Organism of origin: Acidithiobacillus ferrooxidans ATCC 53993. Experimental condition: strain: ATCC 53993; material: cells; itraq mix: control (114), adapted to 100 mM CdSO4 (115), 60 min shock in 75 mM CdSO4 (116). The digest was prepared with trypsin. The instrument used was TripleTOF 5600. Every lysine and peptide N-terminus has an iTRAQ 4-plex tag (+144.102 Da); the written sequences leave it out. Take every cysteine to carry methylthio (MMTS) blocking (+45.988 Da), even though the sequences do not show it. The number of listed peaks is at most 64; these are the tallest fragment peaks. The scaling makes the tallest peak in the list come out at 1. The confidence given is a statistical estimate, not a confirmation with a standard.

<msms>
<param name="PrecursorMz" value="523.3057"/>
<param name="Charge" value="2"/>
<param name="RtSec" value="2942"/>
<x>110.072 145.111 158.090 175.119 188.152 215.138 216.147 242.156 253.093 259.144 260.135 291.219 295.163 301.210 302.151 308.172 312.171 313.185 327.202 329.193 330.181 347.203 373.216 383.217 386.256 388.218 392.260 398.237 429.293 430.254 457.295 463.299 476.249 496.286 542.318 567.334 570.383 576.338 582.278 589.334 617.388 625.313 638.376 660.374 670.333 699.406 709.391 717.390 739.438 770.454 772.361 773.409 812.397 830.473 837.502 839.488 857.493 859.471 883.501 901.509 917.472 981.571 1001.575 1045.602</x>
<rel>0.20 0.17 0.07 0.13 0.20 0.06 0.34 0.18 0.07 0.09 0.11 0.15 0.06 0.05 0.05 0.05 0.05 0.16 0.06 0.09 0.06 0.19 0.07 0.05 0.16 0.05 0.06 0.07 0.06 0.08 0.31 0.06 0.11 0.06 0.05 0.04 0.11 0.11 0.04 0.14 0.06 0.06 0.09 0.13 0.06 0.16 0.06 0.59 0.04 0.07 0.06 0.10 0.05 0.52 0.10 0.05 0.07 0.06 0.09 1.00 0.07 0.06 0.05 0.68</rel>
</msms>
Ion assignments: y1 at 175.119 | y3 at 347.203 | y4 at 476.249 | y5 at 589.334 | y5^2+ at 295.163 | y6 at 660.374 | y7 at 717.390 | y8 at 830.473 | b1 at 216.147 | b3 at 386.256 | b4 at 457.295 | b5 at 570.383 | b6 at 699.406 | b7 at 770.454 | y1-NH3 at 158.090 | y2-NH3 at 259.144 | y3-H2O at 329.193 | y3-NH3 at 330.181 | a1 at 188.152 | a4 at 429.293 | tag ion at 145.111
Matches: {"AIGAIEATR": 0.99}
Theoretical neutral mass: 1044.6049 Da | Error: -7.7 ppm | Intensity explained: 44% | Bonds covered: 8 of 8 | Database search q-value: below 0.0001 | Observed mass: 1044.597 Da | Order taken from the database: none